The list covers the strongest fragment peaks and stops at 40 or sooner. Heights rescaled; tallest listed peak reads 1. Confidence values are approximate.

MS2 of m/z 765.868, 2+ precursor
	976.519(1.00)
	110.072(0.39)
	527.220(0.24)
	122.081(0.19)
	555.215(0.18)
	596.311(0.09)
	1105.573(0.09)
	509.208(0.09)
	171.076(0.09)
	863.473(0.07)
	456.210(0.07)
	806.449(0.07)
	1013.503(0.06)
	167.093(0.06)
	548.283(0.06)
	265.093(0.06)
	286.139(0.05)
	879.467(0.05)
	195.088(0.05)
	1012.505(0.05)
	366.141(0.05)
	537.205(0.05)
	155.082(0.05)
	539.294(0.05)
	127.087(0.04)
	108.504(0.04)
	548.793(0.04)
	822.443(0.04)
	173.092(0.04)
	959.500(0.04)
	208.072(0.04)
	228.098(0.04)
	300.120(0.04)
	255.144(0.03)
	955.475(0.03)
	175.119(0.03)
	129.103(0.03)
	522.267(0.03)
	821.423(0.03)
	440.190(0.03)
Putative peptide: no peptide assigned
Measured neutral mass: 1529.721 Da

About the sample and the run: Sample from Homo sapiens. Recorded for this sample: material: skin, inner arm (sun-protected); extract: insoluble ECM fraction (CNBr digest). Enzyme used for proteolysis: trypsin. Measured on LTQ Orbitrap Velos (HCD).